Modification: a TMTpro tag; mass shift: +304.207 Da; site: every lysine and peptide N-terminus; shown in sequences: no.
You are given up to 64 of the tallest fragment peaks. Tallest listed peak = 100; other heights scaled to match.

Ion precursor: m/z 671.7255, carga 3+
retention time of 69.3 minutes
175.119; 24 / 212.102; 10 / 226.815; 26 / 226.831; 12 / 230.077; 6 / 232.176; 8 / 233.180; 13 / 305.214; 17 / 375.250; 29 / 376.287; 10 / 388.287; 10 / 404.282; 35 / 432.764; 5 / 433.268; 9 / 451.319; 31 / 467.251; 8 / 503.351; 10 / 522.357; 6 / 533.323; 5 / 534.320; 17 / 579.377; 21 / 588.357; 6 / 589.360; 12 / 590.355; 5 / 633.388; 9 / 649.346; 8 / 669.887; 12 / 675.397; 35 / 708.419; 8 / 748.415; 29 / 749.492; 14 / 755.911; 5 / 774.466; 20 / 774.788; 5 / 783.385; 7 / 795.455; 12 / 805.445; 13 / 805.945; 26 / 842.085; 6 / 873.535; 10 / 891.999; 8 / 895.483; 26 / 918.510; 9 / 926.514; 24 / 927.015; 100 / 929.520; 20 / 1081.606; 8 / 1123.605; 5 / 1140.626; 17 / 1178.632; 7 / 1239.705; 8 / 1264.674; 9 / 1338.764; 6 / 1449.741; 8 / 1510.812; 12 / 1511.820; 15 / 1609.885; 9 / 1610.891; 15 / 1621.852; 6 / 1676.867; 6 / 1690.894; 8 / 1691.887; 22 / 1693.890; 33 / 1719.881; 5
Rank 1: VVGDVVFEDAAKR - firm, 99%
Modifications: only the fixed ones
Formula: C78[13C]14H151N19[15N]4O26
Theoretical neutral mass: 2012.1552 Da
Precursor error: -0.2 ppm
Backbone bonds with an ion: 8 of 12
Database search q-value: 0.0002
Marked peaks: y1 at 175.12, y4 at 749.49, y4(2+) at 375.25, y5(2+) at 432.76, y7 at 1140.63, y8 at 1239.71, y9 at 1338.76, y9(2+) at 669.89, y11 at 1510.81, y11(2+) at 755.91, y12 at 1609.89, y12(2+) at 805.45, b1 at 404.28, b2 at 503.35, b4 at 675.40, b5 at 774.47, b6 at 873.54, b9 at 1264.67, y7-NH3 at 1123.61, a1 at 376.29, tag ion at 305.21, y11 13C at 1511.82, y12 13C at 1610.89
Looks chimeric with: EQSVFPNLSEGAK (3+), giving y1 at 451.32, y2 at 522.36, y3 at 579.38, b3 at 649.35, y4 at 708.42, b4 at 748.42, y5 at 795.46, b5 at 895.48

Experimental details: Digestion protease: trypsin. Analysis was carried out on Orbitrap Fusion Lumos.